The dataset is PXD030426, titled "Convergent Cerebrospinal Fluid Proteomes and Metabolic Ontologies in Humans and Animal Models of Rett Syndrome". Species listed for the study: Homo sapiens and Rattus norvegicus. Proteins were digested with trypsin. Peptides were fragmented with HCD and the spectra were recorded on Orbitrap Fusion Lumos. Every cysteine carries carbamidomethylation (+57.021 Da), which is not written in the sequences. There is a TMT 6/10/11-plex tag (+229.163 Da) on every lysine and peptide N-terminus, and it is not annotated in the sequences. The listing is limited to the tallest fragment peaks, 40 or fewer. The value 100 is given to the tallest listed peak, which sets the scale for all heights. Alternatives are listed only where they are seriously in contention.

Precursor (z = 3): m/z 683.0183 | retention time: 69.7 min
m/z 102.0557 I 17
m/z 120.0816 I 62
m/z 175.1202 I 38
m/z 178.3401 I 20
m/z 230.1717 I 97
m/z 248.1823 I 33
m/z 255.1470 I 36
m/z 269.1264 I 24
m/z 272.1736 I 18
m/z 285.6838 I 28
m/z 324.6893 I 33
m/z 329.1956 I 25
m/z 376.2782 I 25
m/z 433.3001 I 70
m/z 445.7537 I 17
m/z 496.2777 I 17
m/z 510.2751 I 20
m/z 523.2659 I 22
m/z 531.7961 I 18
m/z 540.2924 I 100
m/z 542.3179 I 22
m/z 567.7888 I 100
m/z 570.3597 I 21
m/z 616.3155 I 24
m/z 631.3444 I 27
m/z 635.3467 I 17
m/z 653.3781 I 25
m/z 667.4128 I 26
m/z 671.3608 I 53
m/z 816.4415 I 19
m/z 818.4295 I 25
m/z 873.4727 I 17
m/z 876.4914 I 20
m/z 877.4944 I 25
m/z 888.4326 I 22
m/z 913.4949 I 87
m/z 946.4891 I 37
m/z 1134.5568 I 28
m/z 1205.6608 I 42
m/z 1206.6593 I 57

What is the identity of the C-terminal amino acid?
That is arginine (R).

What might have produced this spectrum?
1. FRDLEEDPYLPGNPR (confident, 99%)

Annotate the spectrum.
imm(E) at 102.0557 | imm(F) at 120.0816 | y1 at 175.1202 | intact tag at 230.1717 | y2-17 at 255.1470 | PGN internal at 269.1264 | y2 at 272.1736 | b3^2 at 324.6893 | b5^2 at 445.7537 | b6^2 at 510.2751 | y5-17 at 523.2659 | y5 at 540.2924 | b7^2 at 567.7888 | b8^2 at 616.3155 | b3-17 at 631.3444 | y6 at 653.3781 | y7 at 816.4415 | b5-17 at 873.4727 | y8 at 913.4949

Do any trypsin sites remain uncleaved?
The count is 1, after R2.